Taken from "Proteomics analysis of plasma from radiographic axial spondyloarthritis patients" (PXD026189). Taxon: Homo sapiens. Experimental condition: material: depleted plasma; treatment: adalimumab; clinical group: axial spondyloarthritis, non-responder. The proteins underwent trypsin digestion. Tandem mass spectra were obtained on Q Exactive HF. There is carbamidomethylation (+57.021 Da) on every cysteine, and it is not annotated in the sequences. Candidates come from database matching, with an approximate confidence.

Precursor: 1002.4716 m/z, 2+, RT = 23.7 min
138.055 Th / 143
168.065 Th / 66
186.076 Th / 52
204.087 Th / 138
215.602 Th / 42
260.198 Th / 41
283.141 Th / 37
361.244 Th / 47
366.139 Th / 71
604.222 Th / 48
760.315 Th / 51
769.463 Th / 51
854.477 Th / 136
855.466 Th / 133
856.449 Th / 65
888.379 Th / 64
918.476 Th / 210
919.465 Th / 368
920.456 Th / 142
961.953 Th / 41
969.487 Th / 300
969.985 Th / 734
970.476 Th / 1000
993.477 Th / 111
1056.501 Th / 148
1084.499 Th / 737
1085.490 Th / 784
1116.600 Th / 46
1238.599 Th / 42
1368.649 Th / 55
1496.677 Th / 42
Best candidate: SGQSEDRQPVPGQ[Deamidated]Q[Deamidated]M[Oxidation]TLK (confidence 0.25); or SGQSEDRQ[Deamidated]PVPGQQ[Deamidated]M[Oxidation]TLK (confidence 0.15); or SGQSEDRQPVPGQQ[Deamidated]M[Oxidation]TLK with an M+1 precursor (confidence 0.10); or SGQSEDRQ[Deamidated]PVPGQ[Deamidated]QM[Oxidation]TLK (confidence 0.10)
Precursor neutral mass: 2002.929 Da
Labelled peaks (first sequence): 260.20 = y2 | 361.24 = y3 | 604.22 = b6 | 760.32 = b7 | 856.45 = y8-CH4SO | 888.38 = b8 | 920.46 = y8 | 970.48 = p-CH4SO++ | 993.48 = p-H2O++ | 1084.50 = b10 | 1238.60 = b12 | 1496.68 = b14